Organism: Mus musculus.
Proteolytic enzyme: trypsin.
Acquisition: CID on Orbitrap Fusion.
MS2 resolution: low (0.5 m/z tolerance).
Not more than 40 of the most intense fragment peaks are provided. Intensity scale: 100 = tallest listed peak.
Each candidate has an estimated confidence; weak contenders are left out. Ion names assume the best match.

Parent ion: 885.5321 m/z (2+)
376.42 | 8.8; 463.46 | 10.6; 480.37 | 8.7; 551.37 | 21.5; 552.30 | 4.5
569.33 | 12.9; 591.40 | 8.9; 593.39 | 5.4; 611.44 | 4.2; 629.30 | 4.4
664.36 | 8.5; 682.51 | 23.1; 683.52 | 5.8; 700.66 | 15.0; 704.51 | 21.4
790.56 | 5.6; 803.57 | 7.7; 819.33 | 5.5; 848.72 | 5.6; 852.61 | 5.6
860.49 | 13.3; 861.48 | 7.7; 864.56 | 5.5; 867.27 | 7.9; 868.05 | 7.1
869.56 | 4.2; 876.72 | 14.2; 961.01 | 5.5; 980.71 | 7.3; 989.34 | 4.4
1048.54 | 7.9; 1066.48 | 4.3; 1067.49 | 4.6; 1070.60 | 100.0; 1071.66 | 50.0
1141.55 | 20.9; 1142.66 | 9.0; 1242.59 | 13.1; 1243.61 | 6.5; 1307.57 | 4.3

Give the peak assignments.
376.42 y(1); 463.46 y(2); 591.40 y(3); 611.44 b(6)-H2O; 629.30 b(6); 682.51 b(7)-H2O; 683.52 b(7)-H2O M+1; 700.66 b(7); 704.51 y(4); 803.57 y(5); 860.49 y(6); 861.48 y(6) M+1; 876.72 precursor-H2O 2+; 1048.54 b(11)-H2O; 1066.48 b(11); 1070.60 y(8); 1071.66 y(8) M+1; 1141.55 y(9); 1142.66 y(9) M+1; 1242.59 y(10); 1243.61 y(10) M+1

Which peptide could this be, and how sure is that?
LSVDLTAPLGVLQSK(tmt) - firm

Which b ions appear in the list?
b6, b7 and b11.

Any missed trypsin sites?
No site was missed.

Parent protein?
Myb-binding protein 1A (Mybbp1a, Q7TPV4), residues 1098 to 1112.